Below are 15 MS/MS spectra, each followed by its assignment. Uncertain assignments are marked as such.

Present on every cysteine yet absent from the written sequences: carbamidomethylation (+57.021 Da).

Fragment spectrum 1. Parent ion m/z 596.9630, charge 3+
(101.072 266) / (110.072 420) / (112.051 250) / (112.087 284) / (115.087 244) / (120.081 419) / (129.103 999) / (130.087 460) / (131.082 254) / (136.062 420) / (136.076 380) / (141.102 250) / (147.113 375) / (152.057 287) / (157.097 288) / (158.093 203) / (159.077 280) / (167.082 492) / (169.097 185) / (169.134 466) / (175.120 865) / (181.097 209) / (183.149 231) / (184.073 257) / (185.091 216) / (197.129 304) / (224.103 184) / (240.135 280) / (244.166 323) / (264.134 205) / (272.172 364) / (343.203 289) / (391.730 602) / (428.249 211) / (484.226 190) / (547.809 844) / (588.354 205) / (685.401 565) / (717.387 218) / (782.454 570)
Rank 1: GTVSGRNS(ph)PAPPSVLNR
Probability correct: 0.80
Next best: GTVS(ph)GRNSPAPPSVLNR (prob. 0.05)
Same sequence; the site is what is uncertain.
Taxon: Neurospora crassa
Explained peaks (first sequence): immonium R-NH3 at 112.087, a2 at 131.082, y1-NH3 at 158.093, b2 at 159.077, y1 at 175.120, b3-H2O at 240.135, y6(2+) at 343.203, y7(2+) at 391.730, y5 at 588.354, y6 at 685.401, y14-H3PO4(2+) at 717.387, y7 at 782.454

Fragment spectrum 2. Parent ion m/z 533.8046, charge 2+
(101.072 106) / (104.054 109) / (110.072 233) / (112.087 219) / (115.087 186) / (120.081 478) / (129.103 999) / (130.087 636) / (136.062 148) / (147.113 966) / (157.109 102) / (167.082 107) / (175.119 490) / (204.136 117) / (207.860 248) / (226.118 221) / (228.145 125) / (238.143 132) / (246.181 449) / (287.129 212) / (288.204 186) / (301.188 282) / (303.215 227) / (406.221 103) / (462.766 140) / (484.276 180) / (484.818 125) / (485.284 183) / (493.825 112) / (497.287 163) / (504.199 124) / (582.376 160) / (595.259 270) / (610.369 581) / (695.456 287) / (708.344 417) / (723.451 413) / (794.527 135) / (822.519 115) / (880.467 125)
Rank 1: RAS(ph)TVLIVK
Probability correct: 0.80
Next best: RAST(ph)VLIVK (prob. 0.20)
Same sequence; the site is what is uncertain.
Taxon: Neurospora crassa
Explained peaks (first sequence): immonium R-NH3 at 112.087, y1-H2O at 129.103, y1-NH3 at 130.087, y1 at 147.113, b2 at 228.145, y2 at 246.181, precursor-H3PO4(2+) at 484.818, b5-H3PO4 at 497.287, b5 at 595.259, b6-H3PO4 at 610.369, b6 at 708.344, b7-H3PO4 at 723.451, b8-H3PO4 at 822.519

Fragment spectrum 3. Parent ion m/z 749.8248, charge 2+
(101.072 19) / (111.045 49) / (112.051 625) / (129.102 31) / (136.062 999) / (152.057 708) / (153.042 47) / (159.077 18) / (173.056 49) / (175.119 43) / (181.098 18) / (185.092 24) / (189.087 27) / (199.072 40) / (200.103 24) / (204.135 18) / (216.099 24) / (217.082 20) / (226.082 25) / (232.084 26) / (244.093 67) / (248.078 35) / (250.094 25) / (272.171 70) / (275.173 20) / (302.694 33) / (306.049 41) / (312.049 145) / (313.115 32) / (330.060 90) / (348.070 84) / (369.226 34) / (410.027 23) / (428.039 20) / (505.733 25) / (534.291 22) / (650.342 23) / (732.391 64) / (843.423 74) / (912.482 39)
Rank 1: DGASSAPT(ph)PTSATAGK
Probability correct: 0.50
Next best: DGASS(ph)APTPTSATAGK (prob. 0.20); DGAS(ph)SAPTPTSATAGK (prob. 0.15)
Same sequence; the site is what is uncertain.
Taxon: Neurospora crassa
Explained peaks (first sequence): y1-H2O at 129.102, b2 at 173.056, y2 at 204.135, a3 at 216.099, b3-H2O at 226.082, b3 at 244.093, y3 at 275.173, b4-H2O at 313.115, y10(2+) at 505.733, y6 at 534.291, y8 at 732.391, y10-H3PO4 at 912.482

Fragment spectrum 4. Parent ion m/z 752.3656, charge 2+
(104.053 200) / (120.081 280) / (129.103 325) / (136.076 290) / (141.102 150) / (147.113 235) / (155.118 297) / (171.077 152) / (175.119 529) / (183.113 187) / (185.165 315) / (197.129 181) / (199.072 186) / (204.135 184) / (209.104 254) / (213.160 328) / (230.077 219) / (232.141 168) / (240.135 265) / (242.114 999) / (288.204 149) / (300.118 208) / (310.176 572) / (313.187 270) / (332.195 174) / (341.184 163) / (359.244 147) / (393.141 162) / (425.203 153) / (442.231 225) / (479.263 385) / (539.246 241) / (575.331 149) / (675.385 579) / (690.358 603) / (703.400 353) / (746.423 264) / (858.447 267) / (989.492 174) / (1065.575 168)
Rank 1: SAT(ph)VGYVAPVFQGK
Probability correct: 0.60
Next best: S(ph)ATVGYVAPVFQGK (prob. 0.40)
Same sequence; the site is what is uncertain.
Taxon: Neurospora crassa
Explained peaks (first sequence): immonium F at 120.081, y1-H2O at 129.103, immonium Y at 136.076, y1 at 147.113, y2 at 204.135, b3-H3PO4 at 242.114, y3 at 332.195, b4-H3PO4 at 341.184, y4 at 479.263, y6 at 675.385, y7 at 746.423, y10 at 1065.575

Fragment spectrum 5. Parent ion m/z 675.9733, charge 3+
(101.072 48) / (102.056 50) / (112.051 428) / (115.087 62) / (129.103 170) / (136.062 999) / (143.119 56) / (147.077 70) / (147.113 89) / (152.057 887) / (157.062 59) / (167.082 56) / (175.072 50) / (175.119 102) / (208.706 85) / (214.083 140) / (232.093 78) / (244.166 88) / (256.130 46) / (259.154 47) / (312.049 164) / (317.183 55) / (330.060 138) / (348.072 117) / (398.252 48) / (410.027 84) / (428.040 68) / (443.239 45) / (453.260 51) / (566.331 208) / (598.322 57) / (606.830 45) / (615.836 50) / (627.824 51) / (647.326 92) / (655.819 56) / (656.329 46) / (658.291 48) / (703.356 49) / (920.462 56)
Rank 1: SSGLSS(ph)VPASRPSS(ph)PPPGAK
Probability correct: 0.30
Next best: SSGLSSVPASRPS(ph)S(ph)PPPGAK (prob. 0.15); SSGLSSVPAS(ph)RPSS(ph)PPPGAK (prob. 0.10); SSGLS(ph)SVPASRPSS(ph)PPPGAK (prob. 0.10)
Same sequence; the site is what is uncertain.
Explained peaks (first sequence): y1-H2O at 129.103, a2 at 147.077, y1 at 147.113, b2-H2O at 157.062, b2 at 175.072, b3-H2O at 214.083, b3 at 232.093, y6 at 566.331, y13-H3PO4(2+) at 615.836, y13-H2O(2+) at 655.819

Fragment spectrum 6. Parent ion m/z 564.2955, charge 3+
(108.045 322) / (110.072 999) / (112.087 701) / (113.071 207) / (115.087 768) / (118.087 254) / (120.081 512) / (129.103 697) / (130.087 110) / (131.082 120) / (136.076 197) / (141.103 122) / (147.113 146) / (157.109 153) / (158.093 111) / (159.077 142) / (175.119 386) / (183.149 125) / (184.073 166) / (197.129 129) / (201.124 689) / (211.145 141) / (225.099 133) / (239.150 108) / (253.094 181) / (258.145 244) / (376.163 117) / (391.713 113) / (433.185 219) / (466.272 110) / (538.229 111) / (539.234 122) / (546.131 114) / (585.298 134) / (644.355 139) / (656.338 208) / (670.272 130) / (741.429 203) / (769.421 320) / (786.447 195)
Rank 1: ARVEEALKDFNAAGTV
Probability correct: 0.90
Chemical formula: C73H119N21O25
Error: -2.3 ppm
Share of listed intensity explained: 32%
Taxon: Neurospora crassa
Explained peaks: immonium R-NH3 at 112.087, y1 at 118.087, immonium F at 120.081, y2-H2O at 201.124, y3-H2O at 258.145, b5 at 585.298, b6 at 656.338, a7 at 741.429, b7 at 769.421

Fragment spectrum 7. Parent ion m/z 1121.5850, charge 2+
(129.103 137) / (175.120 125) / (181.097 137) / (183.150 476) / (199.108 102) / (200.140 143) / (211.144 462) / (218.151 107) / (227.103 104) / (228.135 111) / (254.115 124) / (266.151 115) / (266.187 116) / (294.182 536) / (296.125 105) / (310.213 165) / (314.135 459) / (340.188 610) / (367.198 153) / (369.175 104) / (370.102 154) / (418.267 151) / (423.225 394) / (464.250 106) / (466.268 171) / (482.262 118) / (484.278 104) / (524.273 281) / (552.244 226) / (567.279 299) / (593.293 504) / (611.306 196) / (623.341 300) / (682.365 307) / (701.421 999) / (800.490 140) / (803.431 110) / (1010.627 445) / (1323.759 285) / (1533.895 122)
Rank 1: S(ph)TTPLEPIPTDPIVPSVTVAK
Probability correct: 0.45
Next best: STT(ph)PLEPIPTDPIVPSVTVAK (prob. 0.40); ST(ph)TPLEPIPTDPIVPSVTVAK (prob. 0.10)
Same sequence; the site is what is uncertain.
Taxon: Neurospora crassa
Explained peaks (first sequence): y1-H2O at 129.103, y2-H2O at 200.140, y2 at 218.151, int PTD-H2O at 296.125, int PIV at 310.213, int PTD at 314.135, int PLE at 340.188, b4-H3PO4 at 369.175, b3 at 370.102, y4 at 418.267, b5-H3PO4 at 482.262, int PSVTV at 484.278, int PIPTD at 524.273, b6-H3PO4 at 611.306, int PTDPIV at 623.341, y7 at 701.421, y8 at 800.490, y10 at 1010.627, y13 at 1323.759, y15 at 1533.895

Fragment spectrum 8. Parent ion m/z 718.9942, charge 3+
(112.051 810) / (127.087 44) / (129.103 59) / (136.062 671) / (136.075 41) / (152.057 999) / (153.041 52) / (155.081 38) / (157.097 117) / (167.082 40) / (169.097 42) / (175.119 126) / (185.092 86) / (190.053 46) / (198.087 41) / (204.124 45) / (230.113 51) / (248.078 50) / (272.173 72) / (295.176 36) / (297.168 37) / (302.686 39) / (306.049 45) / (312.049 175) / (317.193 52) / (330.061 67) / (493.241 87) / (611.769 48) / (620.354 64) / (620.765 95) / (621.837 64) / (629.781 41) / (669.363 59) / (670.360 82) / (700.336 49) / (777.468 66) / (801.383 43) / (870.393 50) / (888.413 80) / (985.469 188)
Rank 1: QTPATSSQSLAPSTAS(ph)QDAAR
Probability correct: 0.80
Next best: QTPATSSQSLAPS(ph)TASQDAAR (prob. 0.05)
Same sequence; the site is what is uncertain.
Taxon: Neurospora crassa
Explained peaks (first sequence): y1 at 175.119, b2 at 230.113, y3 at 317.193, y10-H3PO4(2+) at 493.241, y7-H3PO4 at 700.336, b8 at 801.383, b9-H2O at 870.393, b9 at 888.413, y10-H3PO4 at 985.469

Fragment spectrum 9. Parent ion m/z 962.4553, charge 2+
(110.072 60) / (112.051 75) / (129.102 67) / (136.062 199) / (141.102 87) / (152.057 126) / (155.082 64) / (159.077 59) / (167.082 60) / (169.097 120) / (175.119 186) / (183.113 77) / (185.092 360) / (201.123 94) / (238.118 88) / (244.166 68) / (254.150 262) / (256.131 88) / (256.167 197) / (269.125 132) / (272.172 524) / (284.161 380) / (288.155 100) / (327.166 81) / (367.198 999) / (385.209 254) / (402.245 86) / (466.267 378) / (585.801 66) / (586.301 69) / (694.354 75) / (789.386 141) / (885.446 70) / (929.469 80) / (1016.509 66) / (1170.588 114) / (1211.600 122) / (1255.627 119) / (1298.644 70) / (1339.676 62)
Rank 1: (ac)-AAVTVSPAASPTSTTTS(ph)PR
Probability correct: 0.60
Next best: (ac)-AAVTVSPAAS(ph)PTSTTTSPR (prob. 0.15)
Same sequence; the site is what is uncertain.
Explained peaks (first sequence): int PA-CO at 141.102, int AS at 159.077, b2-H2O at 167.082, int PA at 169.097, y1 at 175.119, int VT-H2O at 183.113, b2 at 185.092, int VT at 201.123, int SPA-H2O at 238.118, int SPA at 256.131, a3 at 256.167, y2 at 272.172, b3 at 284.161, int TVS at 288.155, int SPAA at 327.166, b4-H2O at 367.198, b4 at 385.209, b5-H2O at 466.267, y9-H3PO4 at 929.469, y10-H3PO4 at 1016.509, y13-H3PO4 at 1255.627

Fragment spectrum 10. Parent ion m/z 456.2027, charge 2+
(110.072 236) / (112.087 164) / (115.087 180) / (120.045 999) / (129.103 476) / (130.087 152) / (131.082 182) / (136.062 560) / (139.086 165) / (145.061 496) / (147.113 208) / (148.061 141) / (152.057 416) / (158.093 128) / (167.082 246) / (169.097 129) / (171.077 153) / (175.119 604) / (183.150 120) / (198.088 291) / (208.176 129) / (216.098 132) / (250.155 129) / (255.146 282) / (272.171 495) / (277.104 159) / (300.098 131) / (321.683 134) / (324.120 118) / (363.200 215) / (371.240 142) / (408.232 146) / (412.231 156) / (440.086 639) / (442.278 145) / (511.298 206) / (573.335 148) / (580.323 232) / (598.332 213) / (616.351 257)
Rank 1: SGASS(ph)AVPR
Probability correct: 0.80
Next best: SGAS(ph)SAVPR (prob. 0.15)
Same sequence; the site is what is uncertain.
Taxon: Neurospora crassa
Explained peaks (first sequence): immonium R-NH3 at 112.087, b2 at 145.061, y1-NH3 at 158.093, y1 at 175.119, b3-H2O at 198.088, b3 at 216.098, y2-NH3 at 255.146, y2 at 272.171, y3 at 371.240, y4 at 442.278, y5-H3PO4 at 511.298, y6-H3PO4 at 598.332

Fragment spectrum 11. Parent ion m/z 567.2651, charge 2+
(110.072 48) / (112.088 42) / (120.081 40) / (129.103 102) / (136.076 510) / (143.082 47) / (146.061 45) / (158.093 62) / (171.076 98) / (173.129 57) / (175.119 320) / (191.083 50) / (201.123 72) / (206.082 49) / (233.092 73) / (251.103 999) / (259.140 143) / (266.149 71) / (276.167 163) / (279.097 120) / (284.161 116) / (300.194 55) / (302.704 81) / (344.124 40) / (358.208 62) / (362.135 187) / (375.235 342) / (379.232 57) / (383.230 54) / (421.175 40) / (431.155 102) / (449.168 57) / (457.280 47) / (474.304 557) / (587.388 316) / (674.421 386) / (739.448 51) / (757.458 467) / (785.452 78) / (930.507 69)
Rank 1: DYT(ph)SLVVTR
Probability correct: 0.98
Chemical formula: C46H77N12O19P
Error: -0.8 ppm
Share of listed intensity explained: 80%
Taxon: Neurospora crassa
Explained peaks: immonium R-NH3 at 112.088, immonium Y at 136.076, y1-NH3 at 158.093, int SL-CO at 173.129, y1 at 175.119, int SL at 201.123, a2 at 251.103, y2-NH3 at 259.140, y2 at 276.167, b2 at 279.097, int SLV at 300.194, y3-NH3 at 358.208, b3-H3PO4 at 362.135, y3 at 375.235, y7-H3PO4(2+) at 379.232, b4-H3PO4 at 449.168, y4-NH3 at 457.280, y4 at 474.304, y5 at 587.388, y6 at 674.421, y7-H3PO4 at 757.458

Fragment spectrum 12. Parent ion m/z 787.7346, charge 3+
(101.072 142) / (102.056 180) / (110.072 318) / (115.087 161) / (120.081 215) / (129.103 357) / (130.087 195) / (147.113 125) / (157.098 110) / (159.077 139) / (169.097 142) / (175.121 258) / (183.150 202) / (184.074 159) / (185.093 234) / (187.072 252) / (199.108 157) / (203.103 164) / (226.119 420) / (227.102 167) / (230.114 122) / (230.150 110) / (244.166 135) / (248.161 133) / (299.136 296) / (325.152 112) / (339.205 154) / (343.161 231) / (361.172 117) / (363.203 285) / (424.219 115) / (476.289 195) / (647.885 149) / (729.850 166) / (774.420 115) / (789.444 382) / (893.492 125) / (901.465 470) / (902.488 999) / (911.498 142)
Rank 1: TTTGVPEPADLLRVDS(ph)ALQAAR
Probability correct: 0.90
Chemical formula: C97H166N29O37P
Error: +3.5 ppm
Share of listed intensity explained: 34%
Taxon: Neurospora crassa
Explained peaks: immonium Q at 101.072, immonium E at 102.056, y1 at 175.121, b2-H2O at 185.093, b2 at 203.103, b4-H2O at 343.161, b4 at 361.172, y12-H3PO4(2+) at 647.885, b15-H2O(2+) at 774.420, y15-H3PO4(2+) at 789.444, y17-H3PO4(2+) at 902.488

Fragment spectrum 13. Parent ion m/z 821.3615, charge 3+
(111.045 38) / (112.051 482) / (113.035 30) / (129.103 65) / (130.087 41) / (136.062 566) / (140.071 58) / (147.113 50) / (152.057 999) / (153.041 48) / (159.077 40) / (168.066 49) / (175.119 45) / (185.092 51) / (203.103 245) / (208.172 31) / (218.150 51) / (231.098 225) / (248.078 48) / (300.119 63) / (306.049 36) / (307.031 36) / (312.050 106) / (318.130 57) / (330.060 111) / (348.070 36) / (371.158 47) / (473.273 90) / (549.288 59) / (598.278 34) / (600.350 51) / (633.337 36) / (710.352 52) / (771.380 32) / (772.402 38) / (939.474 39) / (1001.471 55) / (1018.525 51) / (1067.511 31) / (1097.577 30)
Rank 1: TESAAASGRTS(ph)PAPSSGRAS(ph)PSAAK
Probability correct: 0.45
Next best: TESAAAS(ph)GRTSPAPSSGRAS(ph)PSAAK (prob. 0.10); TESAAASGRTS(ph)PAPS(ph)SGRASPSAAK (prob. 0.10); TESAAASGRTS(ph)PAPSS(ph)GRASPSAAK (prob. 0.10)
Same sequence; the site is what is uncertain.
Explained peaks (first sequence): y1-H2O at 129.103, y1-NH3 at 130.087, y1 at 147.113, a2 at 203.103, y2 at 218.150, b2 at 231.098, b3-H2O at 300.119, b3 at 318.130, b4-H2O at 371.158, y5 at 473.273, y12-H3PO4(2+) at 549.288, y12(2+) at 598.278, y14-H3PO4(2+) at 633.337, b11-H3PO4 at 1001.471, y23-H3PO4(2+) at 1067.511, y12-H3PO4 at 1097.577

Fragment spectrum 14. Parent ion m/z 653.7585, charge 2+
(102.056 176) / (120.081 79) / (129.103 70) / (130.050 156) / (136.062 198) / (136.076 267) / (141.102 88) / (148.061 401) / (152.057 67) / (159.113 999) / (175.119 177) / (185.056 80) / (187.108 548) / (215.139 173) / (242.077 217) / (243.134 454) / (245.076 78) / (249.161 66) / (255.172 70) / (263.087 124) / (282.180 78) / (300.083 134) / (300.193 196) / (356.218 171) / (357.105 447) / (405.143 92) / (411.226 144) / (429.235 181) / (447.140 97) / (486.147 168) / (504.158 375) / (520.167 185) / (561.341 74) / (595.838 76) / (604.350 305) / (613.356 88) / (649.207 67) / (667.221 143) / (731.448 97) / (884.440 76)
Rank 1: SVIELYGS(ph)DDE
Probability correct: 0.98
Chemical formula: C52H80N11O26P
Error: +0.8 ppm
Share of listed intensity explained: 62%
Taxon: Neurospora crassa
Explained peaks: immonium E at 102.056, y1-H2O at 130.050, immonium Y at 136.076, y1 at 148.061, a2 at 159.113, b2 at 187.108, int IE-CO at 215.139, int IE at 243.134, y2-H2O at 245.076, y2 at 263.087, b3-H2O at 282.180, b3 at 300.193, int IEL at 356.218, b4-H2O at 411.226, b4 at 429.235, y4-H3PO4 at 447.140, y5-H3PO4 at 504.158, y6-H3PO4 at 667.221

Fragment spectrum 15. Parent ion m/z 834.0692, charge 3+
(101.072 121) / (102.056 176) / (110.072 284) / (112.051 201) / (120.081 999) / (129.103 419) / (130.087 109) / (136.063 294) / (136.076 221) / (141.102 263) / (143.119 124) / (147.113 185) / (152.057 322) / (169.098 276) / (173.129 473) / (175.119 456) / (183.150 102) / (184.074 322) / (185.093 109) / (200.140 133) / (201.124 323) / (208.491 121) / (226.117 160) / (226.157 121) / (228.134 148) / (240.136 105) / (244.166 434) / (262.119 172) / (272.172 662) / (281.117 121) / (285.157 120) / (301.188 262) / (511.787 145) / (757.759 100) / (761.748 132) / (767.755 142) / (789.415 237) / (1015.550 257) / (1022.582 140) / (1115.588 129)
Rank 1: SIFNVESTTPAGT(ph)PASNNIFGAPK
Probability correct: 0.30
Next best: SIFNVESTT(ph)PAGTPASNNIFGAPK (prob. 0.20); KWSFFGKDSSSASSPTRPSESPK (prob. 0.05); SIFNVES(ph)TTPAGTPASNNIFGAPK (prob. 0.05)
Explained peaks (first sequence): immonium E at 102.056, immonium F at 120.081, y1-H2O at 129.103, y1-NH3 at 130.087, y1 at 147.113, a2 at 173.129, b2 at 201.124, int PAG at 226.117, y2-H2O at 226.157, y2 at 244.166, y11 at 1115.588

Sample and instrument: The sample was obtained from Neurospora crassa. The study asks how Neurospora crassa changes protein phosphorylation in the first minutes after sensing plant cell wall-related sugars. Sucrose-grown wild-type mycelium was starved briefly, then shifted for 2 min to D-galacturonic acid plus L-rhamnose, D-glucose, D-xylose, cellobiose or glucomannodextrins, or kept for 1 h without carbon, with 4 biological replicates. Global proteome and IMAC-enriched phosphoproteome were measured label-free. Proteins were subjected to digestion with trypsin. Which instrument? Q Exactive.